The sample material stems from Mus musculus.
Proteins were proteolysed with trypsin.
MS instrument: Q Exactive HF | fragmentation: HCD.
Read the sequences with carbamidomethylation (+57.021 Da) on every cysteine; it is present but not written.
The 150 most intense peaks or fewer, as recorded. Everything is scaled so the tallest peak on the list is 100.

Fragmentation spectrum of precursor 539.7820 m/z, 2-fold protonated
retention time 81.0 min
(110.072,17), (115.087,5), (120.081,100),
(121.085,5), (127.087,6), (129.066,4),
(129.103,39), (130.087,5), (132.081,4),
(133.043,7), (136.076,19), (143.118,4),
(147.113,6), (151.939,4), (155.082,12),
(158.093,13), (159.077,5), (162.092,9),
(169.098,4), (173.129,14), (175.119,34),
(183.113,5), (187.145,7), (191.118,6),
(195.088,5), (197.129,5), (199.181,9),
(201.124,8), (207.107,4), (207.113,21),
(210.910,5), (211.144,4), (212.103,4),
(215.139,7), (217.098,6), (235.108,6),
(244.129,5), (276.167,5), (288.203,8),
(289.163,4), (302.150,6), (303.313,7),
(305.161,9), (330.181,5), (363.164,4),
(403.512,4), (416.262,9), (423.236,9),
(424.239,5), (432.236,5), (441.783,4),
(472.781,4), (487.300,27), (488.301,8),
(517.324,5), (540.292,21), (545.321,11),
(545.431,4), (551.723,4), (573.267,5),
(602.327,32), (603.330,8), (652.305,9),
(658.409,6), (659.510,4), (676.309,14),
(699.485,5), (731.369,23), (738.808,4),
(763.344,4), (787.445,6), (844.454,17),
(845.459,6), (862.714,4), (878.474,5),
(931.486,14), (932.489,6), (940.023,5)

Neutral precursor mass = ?
That works out to 1077.549 Da: (m/z − 1.00728) × 2.

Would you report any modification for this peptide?
Modifications to report: none.

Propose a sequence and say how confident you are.
FSLEDAGALR - 0.99

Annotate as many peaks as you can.
  120.081 immonium F
  121.085 immonium F M+1
  129.066 internal-AG
  158.093 y1-NH3
  173.129 internal-SL-CO
  175.119 y1
  183.113 internal-SL-H2O
  201.124 internal-SL
  207.113 a2
  217.098 b2-H2O
  235.108 b2
  288.203 y2
  330.181 b3-H2O
  416.262 y4
  487.300 y5
  488.301 y5 M+1
  602.327 y6
  603.330 y6 M+1
  731.369 y7
  844.454 y8
  845.459 y8 M+1
  931.486 y9
  932.489 y9 M+1